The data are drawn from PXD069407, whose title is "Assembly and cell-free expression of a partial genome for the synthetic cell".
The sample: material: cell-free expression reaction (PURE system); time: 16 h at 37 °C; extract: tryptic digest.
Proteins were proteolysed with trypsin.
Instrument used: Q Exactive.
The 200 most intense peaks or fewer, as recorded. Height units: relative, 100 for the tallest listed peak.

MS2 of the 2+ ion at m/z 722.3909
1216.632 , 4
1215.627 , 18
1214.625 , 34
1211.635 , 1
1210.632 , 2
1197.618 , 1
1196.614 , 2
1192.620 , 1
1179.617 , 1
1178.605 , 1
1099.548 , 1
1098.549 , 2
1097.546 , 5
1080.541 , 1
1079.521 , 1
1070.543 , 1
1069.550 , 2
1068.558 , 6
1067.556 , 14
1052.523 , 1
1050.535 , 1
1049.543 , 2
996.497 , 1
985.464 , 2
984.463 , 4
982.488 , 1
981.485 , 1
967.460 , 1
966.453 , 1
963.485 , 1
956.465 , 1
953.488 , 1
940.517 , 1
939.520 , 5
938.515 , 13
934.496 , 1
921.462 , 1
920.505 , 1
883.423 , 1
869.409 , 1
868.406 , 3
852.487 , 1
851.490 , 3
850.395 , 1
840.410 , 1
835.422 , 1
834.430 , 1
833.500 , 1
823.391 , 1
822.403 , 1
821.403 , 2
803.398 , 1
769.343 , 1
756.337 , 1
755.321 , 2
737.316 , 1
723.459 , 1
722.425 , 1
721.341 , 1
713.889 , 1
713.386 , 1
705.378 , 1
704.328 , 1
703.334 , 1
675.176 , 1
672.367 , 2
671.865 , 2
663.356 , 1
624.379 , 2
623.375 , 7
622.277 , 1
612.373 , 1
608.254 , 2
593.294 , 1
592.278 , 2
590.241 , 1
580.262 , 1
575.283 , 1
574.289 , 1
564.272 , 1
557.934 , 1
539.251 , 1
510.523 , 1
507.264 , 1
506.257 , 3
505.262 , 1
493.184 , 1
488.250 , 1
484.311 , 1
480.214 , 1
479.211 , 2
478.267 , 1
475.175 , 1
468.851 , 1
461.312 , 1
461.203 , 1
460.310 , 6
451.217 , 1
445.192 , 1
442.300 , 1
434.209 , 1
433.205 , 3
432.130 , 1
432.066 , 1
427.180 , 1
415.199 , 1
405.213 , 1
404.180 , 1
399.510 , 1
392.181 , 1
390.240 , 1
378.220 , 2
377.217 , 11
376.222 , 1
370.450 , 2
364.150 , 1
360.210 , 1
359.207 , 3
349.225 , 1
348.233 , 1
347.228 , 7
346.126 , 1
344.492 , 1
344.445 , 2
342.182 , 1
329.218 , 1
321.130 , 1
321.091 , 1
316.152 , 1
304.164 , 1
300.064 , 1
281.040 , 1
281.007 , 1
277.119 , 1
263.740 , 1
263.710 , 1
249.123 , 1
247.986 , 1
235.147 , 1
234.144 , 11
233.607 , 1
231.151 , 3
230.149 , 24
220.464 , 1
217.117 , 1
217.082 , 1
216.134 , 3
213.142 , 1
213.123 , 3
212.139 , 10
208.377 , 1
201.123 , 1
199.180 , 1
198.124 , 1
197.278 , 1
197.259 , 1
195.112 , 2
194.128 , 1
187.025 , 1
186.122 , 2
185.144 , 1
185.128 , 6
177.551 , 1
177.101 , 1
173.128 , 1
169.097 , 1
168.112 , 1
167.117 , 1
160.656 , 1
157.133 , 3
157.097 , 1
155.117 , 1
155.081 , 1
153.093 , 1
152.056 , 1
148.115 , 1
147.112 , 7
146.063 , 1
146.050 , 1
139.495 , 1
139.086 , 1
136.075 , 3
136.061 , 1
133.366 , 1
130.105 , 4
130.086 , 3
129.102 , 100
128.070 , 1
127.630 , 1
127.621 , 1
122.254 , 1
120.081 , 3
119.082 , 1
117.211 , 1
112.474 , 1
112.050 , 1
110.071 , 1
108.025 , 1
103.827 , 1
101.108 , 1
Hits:
- TKFESEVYILSK (99%)
PTMs: none | Explained intensity: 80% | Cleavages seen: 10 of 11 | Measured neutral mass: 1442.767 Da
Interpreted peaks: 101.108 [imm. K], 120.081 [imm. F], 129.102 [y1-H2O], 130.086 [y1-NH3], 130.105 [y1-H2O M+1], 136.075 [imm. Y], 147.112 [y1], 148.115 [y1 M+1], 173.128 [LS-CO internal], 201.123 [LS internal], 212.139 [b2-H2O], 213.123 [b2-NH3], 213.142 [b2-H2O M+1], 216.134 [y2-H2O], 217.082 [ES internal], 217.117 [y2-NH3], 230.149 [b2], 231.151 [b2 M+1], 234.144 [y2], 235.147 [y2 M+1], 249.123 [FE-CO internal], 277.119 [FE internal], 316.152 [SEV internal], 329.218 [y3-H2O], 346.126 [ESE internal], 347.228 [y3], 348.233 [y3 M+1], 349.225 [a3], 359.207 [b3-H2O], 360.210 [b3-H2O M+1], 364.150 [FES internal], 376.222 [VYI internal], 377.217 [b3], 378.220 [b3 M+1], 390.240 [YIL internal], 392.181 [EVY internal], 405.213 [KFE internal], 442.300 [y4-H2O], 445.192 [ESEV internal], 460.310 [y4], 461.312 [y4 M+1], 478.267 [a4], 479.211 [SEVY internal], 480.214 [SEVY internal M+1], 488.250 [b4-H2O], 505.262 [EVYI internal], 506.257 [b4], 507.264 [b4 M+1], 575.283 [b5-H2O], 593.294 [b5], 623.375 [y5], 624.379 [y5 M+1], 663.356 [y11-NH3^2], 671.865 [y11^2], 672.367 [y11^2 M+1], 704.328 [b6-H2O], 713.386 [precursor-H2O^2], 713.889 [precursor-H2O^2 M+1], 803.398 [b7-H2O], 821.403 [b7], 822.403 [b7 M+1], 851.490 [y7], 852.487 [y7 M+1], 920.505 [y8-H2O], 938.515 [y8], 939.520 [y8 M+1], 940.517 [y8 M+2], 956.465 [a8], 966.453 [b8-H2O], 967.460 [b8-H2O M+1], 984.463 [b8], 985.464 [b8 M+1], 1049.543 [y9-H2O], 1067.556 [y9], 1068.558 [y9 M+1], 1069.550 [a9], 1097.546 [b9], 1098.549 [b9 M+1], 1099.548 [b9 M+2], 1192.620 [b10-H2O], 1196.614 [y10-H2O], 1197.618 [y10-H2O M+1], 1210.632 [b10], 1211.635 [b10 M+1], 1214.625 [y10], 1215.627 [y10 M+1], 1216.632 [y10 M+2]